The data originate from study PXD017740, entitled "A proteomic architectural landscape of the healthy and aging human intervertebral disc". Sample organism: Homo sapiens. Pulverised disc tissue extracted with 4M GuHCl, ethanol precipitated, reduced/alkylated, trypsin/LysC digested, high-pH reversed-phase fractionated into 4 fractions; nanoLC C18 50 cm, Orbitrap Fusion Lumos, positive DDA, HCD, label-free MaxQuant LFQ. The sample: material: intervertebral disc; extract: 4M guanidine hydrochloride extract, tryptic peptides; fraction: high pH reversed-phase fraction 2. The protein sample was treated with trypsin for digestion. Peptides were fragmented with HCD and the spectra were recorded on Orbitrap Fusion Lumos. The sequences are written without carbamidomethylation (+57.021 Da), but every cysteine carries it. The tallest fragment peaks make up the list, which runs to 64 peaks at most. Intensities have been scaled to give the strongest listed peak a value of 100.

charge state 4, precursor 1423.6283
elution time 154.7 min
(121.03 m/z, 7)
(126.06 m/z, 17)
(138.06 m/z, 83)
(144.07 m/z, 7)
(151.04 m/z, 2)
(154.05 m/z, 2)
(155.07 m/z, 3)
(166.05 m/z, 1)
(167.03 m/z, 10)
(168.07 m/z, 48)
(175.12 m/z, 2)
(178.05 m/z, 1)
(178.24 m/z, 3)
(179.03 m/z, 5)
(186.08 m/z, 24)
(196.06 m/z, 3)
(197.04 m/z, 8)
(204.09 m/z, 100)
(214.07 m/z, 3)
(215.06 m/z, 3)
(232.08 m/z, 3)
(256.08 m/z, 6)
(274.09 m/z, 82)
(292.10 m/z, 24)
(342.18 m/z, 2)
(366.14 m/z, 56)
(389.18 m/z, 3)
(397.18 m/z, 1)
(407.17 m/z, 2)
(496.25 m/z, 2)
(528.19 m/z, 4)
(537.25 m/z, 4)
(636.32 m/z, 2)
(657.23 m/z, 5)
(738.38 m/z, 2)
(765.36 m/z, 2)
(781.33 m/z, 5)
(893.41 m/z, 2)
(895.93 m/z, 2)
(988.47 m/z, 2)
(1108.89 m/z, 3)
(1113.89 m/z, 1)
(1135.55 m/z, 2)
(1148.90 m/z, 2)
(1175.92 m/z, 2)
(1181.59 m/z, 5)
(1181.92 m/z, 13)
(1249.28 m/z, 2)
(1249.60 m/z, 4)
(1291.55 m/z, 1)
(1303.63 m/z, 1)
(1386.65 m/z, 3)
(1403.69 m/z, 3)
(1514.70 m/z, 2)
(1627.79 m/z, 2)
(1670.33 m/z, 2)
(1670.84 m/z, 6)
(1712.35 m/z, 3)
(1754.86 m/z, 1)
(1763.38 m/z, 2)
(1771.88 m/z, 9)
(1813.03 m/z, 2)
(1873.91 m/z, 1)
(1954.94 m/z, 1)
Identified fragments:
m/z 138.06: oxonium HexNAc fragment
m/z 144.07: oxonium HexNAc fragment
m/z 168.07: oxonium HexNAc-2H2O
m/z 175.12: y1
m/z 186.08: oxonium HexNAc-H2O
m/z 204.09: oxonium HexNAc
m/z 274.09: oxonium NeuAc-H2O
m/z 292.10: oxonium NeuAc
m/z 366.14: oxonium HexHexNAc
m/z 397.18: PNNA internal
m/z 496.25: b5
m/z 528.19: oxonium Hex2HexNAc
m/z 537.25: y5
m/z 636.32: y6
m/z 657.23: oxonium HexHexNAcNeuAc
m/z 738.38: b7
m/z 765.36: y7
m/z 893.41: y8
m/z 895.93: y15^2
m/z 1113.89: Y0^3
m/z 1135.55: y10
m/z 1181.59: Y1^3
m/z 1181.92: Y1^3+i
m/z 1249.28: Y2^3
m/z 1249.60: y11
m/z 1386.65: y12
m/z 1514.70: y13
m/z 1627.79: y14
m/z 1670.33: Y0^2
m/z 1670.84: Y0^2+i
m/z 1771.88: Y1^2
Possible sequences:
- VPNNALEGLENLTALYLQHNEIQEVGSSMR with an N-glycan of about 2352 Da, composition not settled	90%
Neutral mass: 5690.484 Da